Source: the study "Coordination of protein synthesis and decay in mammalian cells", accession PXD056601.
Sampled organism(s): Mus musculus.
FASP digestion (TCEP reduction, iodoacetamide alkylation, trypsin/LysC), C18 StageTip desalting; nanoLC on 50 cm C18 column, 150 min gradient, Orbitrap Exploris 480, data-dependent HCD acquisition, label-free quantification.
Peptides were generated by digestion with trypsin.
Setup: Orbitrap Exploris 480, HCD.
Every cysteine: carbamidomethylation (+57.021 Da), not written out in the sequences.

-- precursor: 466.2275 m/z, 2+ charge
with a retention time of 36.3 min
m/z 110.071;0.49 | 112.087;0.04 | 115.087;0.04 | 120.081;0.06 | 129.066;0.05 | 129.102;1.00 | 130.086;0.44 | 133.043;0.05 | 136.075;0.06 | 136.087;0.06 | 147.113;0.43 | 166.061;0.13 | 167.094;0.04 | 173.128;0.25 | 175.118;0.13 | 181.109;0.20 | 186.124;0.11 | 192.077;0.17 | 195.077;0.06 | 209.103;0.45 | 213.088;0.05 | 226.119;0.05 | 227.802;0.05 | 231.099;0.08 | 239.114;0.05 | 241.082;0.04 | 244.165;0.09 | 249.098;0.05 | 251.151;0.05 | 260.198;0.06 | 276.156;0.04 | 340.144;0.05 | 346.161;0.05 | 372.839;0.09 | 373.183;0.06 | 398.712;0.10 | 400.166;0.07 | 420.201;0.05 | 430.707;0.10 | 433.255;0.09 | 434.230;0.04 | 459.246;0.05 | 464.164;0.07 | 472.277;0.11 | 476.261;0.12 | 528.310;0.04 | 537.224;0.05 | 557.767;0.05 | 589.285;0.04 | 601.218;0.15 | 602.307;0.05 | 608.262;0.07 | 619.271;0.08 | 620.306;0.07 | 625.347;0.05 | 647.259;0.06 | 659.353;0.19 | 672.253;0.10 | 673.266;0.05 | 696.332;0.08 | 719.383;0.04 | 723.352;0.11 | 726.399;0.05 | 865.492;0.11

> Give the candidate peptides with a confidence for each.
AHMM(+15.99)NAIK
ID confidence: probable, 90%
Not ruled out: AHM(+15.99)MNAIK [unlikely, 10%]
The fragments leave the site open.

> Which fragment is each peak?
110.071 (Imm-H) | 129.102 (y1-H2O+) | 130.086 (y1-NH3+) | 147.113 (y1+) | 181.109 (a2+) | 209.103 (b2+) | 260.198 (y2+) | 340.144 (b3+) | 398.712 (y7-CH4SO++) | 430.707 (y7++) | 434.230 (parent-CH4SO++) | 464.164 (MM(+15.99)NA internal) | 528.310 (y5-CH4SO+) | 537.224 (b5-CH4SO+) | 601.218 (b5+) | 608.262 (b6-CH4SO+) | 659.353 (y6-CH4SO+) | 672.253 (b6+) | 723.352 (y6+)

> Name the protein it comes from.
Probable rRNA-processing protein EBP2 (Ebna1bp2, Q9D903), residues 193 to 200.

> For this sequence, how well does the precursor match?
Calculation gives m/z 466.2280, hence an error of -1.2 ppm.